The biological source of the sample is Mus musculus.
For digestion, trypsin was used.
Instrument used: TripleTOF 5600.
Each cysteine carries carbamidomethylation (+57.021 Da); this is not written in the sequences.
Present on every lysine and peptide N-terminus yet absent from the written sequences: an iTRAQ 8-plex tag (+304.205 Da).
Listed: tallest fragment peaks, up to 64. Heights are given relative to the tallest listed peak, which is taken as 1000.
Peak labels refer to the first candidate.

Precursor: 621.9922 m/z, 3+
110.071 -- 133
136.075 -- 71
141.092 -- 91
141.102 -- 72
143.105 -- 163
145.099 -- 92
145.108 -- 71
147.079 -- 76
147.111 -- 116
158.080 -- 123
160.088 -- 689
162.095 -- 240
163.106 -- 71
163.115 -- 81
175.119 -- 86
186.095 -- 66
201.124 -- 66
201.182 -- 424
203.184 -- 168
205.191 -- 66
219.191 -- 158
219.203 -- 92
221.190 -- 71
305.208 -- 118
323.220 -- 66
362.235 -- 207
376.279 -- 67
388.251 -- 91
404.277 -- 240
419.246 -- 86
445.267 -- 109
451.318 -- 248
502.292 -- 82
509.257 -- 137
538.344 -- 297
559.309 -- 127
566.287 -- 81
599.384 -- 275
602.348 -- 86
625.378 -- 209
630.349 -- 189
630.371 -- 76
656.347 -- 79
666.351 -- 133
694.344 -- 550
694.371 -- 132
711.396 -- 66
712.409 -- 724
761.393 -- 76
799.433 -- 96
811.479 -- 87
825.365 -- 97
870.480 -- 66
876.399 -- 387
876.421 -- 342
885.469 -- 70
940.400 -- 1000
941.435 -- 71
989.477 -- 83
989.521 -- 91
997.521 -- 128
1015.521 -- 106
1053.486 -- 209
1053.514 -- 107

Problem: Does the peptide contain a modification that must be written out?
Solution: Yes, report oxidation on M2.

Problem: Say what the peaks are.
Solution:
451.318 → y1
538.344 → y2
625.378 → y3
712.409 → y4
811.479 → y5
362.235 → b1
509.257 → b2
566.287 → b3
694.344 → b5
940.400 → b7
1053.514 → b8
445.267 → b2-CH4SO
502.292 → b3-CH4SO
559.309 → b4-CH4SO
630.349 → b5-CH4SO
666.351 → a5

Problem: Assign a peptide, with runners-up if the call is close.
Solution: GM[Oxidation]GGAMDLVSSSK [very strong]

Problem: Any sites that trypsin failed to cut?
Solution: It has none.

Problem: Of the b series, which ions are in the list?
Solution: b1, b2, b3, b5, b7 and b8.

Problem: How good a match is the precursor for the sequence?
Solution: The error is -7.7 ppm, given a calculated m/z of 621.9970.

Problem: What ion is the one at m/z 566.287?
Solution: The signal at m/z 566.287 corresponds to b3, namely the first 3 residues (GMG), charge 1+.